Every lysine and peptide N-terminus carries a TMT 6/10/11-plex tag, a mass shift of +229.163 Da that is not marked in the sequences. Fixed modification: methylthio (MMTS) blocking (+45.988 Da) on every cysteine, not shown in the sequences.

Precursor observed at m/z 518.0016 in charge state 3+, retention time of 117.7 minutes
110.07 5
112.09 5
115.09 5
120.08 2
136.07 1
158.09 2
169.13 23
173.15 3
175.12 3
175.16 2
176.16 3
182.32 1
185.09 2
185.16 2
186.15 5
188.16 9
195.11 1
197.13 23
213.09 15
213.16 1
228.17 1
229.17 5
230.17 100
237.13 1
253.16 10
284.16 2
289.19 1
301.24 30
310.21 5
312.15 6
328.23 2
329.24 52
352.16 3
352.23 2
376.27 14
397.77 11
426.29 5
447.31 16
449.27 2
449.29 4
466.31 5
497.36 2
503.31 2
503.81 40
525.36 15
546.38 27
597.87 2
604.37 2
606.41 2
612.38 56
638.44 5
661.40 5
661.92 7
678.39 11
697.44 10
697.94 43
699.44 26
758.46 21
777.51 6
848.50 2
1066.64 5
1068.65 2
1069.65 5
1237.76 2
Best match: VPVIRPDVAK
Match probability: 99%
Could also be: none
Modifications: only the fixed ones
Elemental formula: C66[13C]8H128N16[15N]2O17
Error: -5.4 ppm
Explained intensity: 74%
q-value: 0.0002
Precursor neutral mass: 1550.983 Da
Residues the ladder does not order: none
Fragment assignments: intact tag (230.17) | y9^2 (612.38) | b1 (329.24) | b7^2 (503.81) | a1 (301.24) | y3 (546.38) | internal-PV (197.13) | internal-PV-CO (169.13) | y5 (758.46) | y2 (447.31) | internal-PD (213.09) | b3 (525.36) | y1 (376.27) | b5^2 (397.77) | internal-PVIRPD (678.39) | internal-PDV (312.15) | b5-NH3 (777.51) | imm. R-NH3 (112.09) | internal-PVI (310.21) | y4 (661.40) | b4 (638.44) | internal-PVIR (466.31) | b2 (426.29) | a3 (497.36) | internal-PD-CO (185.09) | y6-NH3^2 (449.27) | internal-VI-CO (185.16) | internal-VI (213.16)

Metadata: The study's record names Mus musculus and Rattus norvegicus. The sample was digested using trypsin. Run on Q Exactive HF.